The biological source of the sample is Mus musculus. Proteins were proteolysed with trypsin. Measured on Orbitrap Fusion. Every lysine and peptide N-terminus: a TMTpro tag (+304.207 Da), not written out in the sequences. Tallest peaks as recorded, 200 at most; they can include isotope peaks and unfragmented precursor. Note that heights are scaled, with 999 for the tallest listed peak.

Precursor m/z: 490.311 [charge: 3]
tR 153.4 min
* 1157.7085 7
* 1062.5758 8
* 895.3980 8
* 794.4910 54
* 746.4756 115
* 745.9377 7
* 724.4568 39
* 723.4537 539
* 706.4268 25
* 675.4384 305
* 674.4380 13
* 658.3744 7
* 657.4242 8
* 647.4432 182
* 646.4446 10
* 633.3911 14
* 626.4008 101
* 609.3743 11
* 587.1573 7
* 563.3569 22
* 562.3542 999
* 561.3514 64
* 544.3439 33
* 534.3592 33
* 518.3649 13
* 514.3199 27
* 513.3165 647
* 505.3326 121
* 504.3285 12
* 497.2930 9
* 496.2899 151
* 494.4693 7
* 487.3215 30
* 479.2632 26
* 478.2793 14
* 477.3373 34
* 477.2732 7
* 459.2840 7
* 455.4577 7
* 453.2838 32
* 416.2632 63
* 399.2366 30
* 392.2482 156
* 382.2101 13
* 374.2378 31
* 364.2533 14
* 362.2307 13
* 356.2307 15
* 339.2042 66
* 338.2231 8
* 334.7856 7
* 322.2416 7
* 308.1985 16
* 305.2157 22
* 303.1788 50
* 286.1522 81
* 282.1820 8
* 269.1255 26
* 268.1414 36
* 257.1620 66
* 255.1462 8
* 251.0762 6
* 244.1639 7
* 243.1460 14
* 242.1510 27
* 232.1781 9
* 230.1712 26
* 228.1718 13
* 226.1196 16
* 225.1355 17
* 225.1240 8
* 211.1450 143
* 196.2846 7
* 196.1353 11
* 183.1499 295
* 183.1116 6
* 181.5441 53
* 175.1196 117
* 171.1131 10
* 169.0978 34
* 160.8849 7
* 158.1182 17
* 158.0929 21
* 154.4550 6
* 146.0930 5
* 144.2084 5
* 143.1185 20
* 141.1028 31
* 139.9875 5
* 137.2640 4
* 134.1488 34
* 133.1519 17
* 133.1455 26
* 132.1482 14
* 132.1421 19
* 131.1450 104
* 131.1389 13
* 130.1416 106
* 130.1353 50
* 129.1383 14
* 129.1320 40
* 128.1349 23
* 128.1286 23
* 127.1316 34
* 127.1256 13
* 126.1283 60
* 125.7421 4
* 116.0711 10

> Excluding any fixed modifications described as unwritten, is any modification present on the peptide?
The answer is no.

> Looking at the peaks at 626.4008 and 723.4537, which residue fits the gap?
Peak-to-peak difference 97.0529; matches proline (P), residue mass 97.0528.

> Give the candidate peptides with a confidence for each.
SLGIAPLPLQR - 99%

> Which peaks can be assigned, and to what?
126.1283 is tag reporter | 127.1256 is tag reporter | 127.1316 is tag reporter | 128.1286 is tag reporter | 128.1349 is tag reporter | 129.1320 is tag reporter | 129.1383 is tag reporter | 130.1353 is tag reporter | 130.1416 is tag reporter | 131.1389 is tag reporter | 131.1450 is tag reporter | 132.1421 is tag reporter | 132.1482 is tag reporter | 133.1455 is tag reporter | 133.1519 is tag reporter | 134.1488 is tag reporter | 141.1028 is int. AP-CO | 143.1185 is int. LG-CO | 158.0929 is y1-NH3 | 169.0978 is int. AP | 171.1131 is int. LG | 175.1196 is y1 | 183.1499 is int. PL-CO | 211.1450 is int. PL | 242.1510 is int. LQ | 257.1620 is y4++ | 282.1820 is int. IAP | 286.1522 is y2-NH3 | 303.1788 is y2 | 305.2157 is whole tag | 308.1985 is int. PLP | 339.2042 is int. PLQ | 362.2307 is y6++ | 364.2533 is a1 | 392.2482 is b1 | 399.2366 is y3-NH3 | 416.2632 is y3 | 477.3373 is a2 | 487.3215 is b2-H2O | 496.2899 is y4-NH3 | 497.2930 is y4-NH3 13C | 505.3326 is b2 | 513.3165 is y4 | 514.3199 is y4 13C | 534.3592 is a3 | 544.3439 is b3-H2O | 562.3542 is b3 | 563.3569 is b3 13C | 609.3743 is y5-NH3 | 626.4008 is y5 | 647.4432 is a4 | 657.4242 is b4-H2O | 675.4384 is b4 | 706.4268 is y6-NH3 | 723.4537 is y6 | 724.4568 is y6 13C | 746.4756 is b5 | 794.4910 is y7

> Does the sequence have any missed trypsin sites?
Missed cleavages: none.

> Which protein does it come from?
Microtubule-associated protein 1S (Map1s, Q8C052), residues 357 to 367.

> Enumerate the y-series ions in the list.
y1, y2, y3, y4, y5, y6 and y7.